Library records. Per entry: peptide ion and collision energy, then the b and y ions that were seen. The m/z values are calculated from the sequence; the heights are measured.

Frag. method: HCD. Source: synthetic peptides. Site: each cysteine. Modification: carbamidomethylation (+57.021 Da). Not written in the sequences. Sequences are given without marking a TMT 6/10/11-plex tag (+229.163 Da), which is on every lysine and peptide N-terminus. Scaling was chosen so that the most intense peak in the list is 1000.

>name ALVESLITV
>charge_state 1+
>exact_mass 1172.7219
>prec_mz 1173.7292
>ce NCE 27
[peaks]
Mz 301.207 Int 50 (b1)
Mz 414.291 Int 130 (b2)
Mz 513.360 Int 230 (b3)
Mz 642.402 Int 290 (b4)
Mz 729.434 Int 290 (b5)
Mz 842.518 Int 700 (b6)
Mz 955.603 Int 1000 (b7)
Mz 1056.650 Int 330 (b8)
END

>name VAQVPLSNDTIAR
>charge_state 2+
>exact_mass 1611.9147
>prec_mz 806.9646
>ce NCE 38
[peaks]
Mz 175.119 Int 360 (y1)
Mz 246.156 Int 70 (y2)
Mz 329.239 Int 650 (b1)
Mz 359.240 Int 60 (y3)
Mz 400.276 Int 470 (b2)
Mz 460.288 Int 670 (y4)
Mz 493.767 Int 10 (y9^2+)
Mz 528.334 Int 1000 (b3)
Mz 575.315 Int 30 (y5)
Mz 627.403 Int 510 (b4)
Mz 689.358 Int 20 (y6)
Mz 776.390 Int 40 (y7)
Mz 837.540 Int 50 (b6)
Mz 889.474 Int 20 (y8)
Mz 924.572 Int 20 (b7)
Mz 986.527 Int 390 (y9)
Mz 1085.595 Int 70 (y10)
Mz 1153.641 Int 40 (b9)
Mz 1213.654 Int 40 (y11)
Mz 1254.689 Int 10 (b10)
Mz 1284.691 Int 120 (y12)
END

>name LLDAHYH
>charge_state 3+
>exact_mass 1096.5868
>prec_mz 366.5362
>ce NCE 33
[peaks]
Mz 156.077 Int 520 (y1)
Mz 228.603 Int 660 (y3^2+)
Mz 264.122 Int 280 (y4^2+)
Mz 319.140 Int 510 (y2)
Mz 321.635 Int 20 (y5^2+)
Mz 343.254 Int 1000 (b1)
Mz 390.234 Int 10 (b5^2+)
Mz 456.199 Int 120 (y3)
Mz 456.338 Int 340 (b2)
Mz 527.236 Int 50 (y4)
Mz 571.365 Int 800 (b3)
Mz 642.263 Int 50 (y5)
Mz 642.402 Int 120 (b4)
Mz 755.347 Int 10 (y6)
END

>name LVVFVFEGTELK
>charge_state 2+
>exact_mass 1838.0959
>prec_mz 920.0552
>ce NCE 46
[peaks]
Mz 343.254 Int 1000 (b1)
Mz 376.276 Int 240 (y1)
Mz 442.323 Int 780 (b2)
Mz 489.360 Int 120 (y2)
Mz 541.391 Int 490 (b3)
Mz 618.402 Int 40 (y3)
Mz 688.460 Int 260 (b4)
Mz 719.450 Int 20 (y4)
Mz 776.472 Int 60 (y5)
Mz 787.528 Int 80 (b5)
Mz 905.514 Int 20 (y6)
Mz 934.596 Int 20 (b6)
Mz 1052.583 Int 20 (y7)
END

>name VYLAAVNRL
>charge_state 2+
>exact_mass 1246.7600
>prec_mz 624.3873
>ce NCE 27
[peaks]
Mz 288.203 Int 60 (y2)
Mz 329.239 Int 1000 (b1)
Mz 402.246 Int 50 (y3)
Mz 492.302 Int 260 (b2)
Mz 501.314 Int 50 (y4)
Mz 558.840 Int 820 (b8^2+)
Mz 572.352 Int 140 (y5)
Mz 605.386 Int 280 (b3)
Mz 643.389 Int 290 (y6)
Mz 676.423 Int 250 (b4)
Mz 747.460 Int 320 (b5)
Mz 756.473 Int 160 (y7)
Mz 846.529 Int 200 (b6)
Mz 919.536 Int 480 (y8)
Mz 960.572 Int 40 (b7)
END

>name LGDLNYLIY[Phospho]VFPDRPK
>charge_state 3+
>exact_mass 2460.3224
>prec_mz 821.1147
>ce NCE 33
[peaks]
Mz 315.218 Int 1000 (y3^2+)
Mz 343.254 Int 190 (b1)
Mz 376.276 Int 260 (y1)
Mz 400.276 Int 50 (b2)
Mz 421.258 Int 650 (y5^2+)
Mz 473.328 Int 310 (y2)
Mz 494.793 Int 240 (y6^2+)
Mz 515.303 Int 690 (b3)
Mz 544.327 Int 150 (y7^2+)
Mz 628.387 Int 90 (b4)
Mz 629.430 Int 80 (y3)
Mz 665.842 Int 90 (y8^2+)
Mz 722.384 Int 210 (y9^2+)
Mz 742.430 Int 310 (b5)
Mz 778.926 Int 240 (y10^2+)
Mz 841.509 Int 400 (y5)
Mz 860.457 Int 130 (y11^2+)
Mz 905.493 Int 420 (b6)
Mz 917.479 Int 90 (y12^2+)
Mz 974.021 Int 470 (y13^2+)
Mz 988.578 Int 260 (y6)
Mz 995.008 Int 120 (b14^2+)
Mz 1018.577 Int 330 (b7)
Mz 1031.534 Int 50 (y14^2+)
Mz 1060.045 Int 170 (y15^2+)
Mz 1087.646 Int 110 (y7)
Mz 1131.661 Int 120 (b8)
Mz 1330.676 Int 100 (y8)
Mz 1374.691 Int 90 (b9)
Mz 1443.760 Int 50 (y9)
Mz 1473.759 Int 70 (b10)
Mz 1620.828 Int 60 (b11)
Mz 1832.907 Int 70 (b13)
END